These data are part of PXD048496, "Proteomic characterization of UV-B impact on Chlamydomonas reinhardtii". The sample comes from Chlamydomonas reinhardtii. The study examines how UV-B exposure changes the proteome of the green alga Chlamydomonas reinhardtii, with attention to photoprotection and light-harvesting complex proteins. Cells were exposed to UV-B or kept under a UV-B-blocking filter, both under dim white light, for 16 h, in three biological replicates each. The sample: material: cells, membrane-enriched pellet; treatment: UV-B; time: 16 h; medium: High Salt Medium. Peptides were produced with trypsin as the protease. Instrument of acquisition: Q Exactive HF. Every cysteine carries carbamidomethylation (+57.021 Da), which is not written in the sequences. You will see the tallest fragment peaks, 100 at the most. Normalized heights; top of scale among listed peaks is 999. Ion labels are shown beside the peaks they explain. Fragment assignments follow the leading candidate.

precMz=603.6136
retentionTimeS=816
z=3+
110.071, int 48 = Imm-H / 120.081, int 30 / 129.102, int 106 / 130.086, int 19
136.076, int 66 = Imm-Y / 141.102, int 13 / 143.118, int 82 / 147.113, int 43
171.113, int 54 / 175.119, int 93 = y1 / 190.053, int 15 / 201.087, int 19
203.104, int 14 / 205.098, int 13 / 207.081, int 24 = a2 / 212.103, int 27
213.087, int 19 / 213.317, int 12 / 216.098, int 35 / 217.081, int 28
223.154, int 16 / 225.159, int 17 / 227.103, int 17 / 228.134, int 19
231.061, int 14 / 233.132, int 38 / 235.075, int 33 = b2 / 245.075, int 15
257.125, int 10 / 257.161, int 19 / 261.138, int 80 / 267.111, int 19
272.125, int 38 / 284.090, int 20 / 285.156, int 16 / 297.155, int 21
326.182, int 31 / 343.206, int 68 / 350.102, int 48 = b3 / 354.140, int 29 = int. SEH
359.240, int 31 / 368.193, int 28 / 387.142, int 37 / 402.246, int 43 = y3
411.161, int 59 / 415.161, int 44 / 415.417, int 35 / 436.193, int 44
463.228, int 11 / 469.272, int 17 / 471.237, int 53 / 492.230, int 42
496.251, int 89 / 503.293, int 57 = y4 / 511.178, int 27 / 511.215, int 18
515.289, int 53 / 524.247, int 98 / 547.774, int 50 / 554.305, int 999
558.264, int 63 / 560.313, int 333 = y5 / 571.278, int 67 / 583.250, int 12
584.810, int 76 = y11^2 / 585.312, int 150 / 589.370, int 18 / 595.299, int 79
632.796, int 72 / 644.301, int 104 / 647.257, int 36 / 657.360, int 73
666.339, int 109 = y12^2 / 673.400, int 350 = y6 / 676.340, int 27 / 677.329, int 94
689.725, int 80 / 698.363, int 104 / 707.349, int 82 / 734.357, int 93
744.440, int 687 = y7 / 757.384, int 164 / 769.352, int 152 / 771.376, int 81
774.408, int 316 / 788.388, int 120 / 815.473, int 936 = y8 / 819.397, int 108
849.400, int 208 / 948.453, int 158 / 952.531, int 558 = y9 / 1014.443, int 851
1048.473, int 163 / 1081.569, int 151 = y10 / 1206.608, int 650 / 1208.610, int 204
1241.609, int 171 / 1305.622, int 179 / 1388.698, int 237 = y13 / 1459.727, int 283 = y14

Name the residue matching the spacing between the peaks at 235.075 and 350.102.
Observed difference: 115.027. Matching residue: aspartate (D). Residue mass: 115.027.

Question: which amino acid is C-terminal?
Arginine, R.

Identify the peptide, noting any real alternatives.
M(+15.99)SDAGYSEHAALGTVQR (99%)

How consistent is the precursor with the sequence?
theoretical_mz=603.6126; error=+1.7 ppm.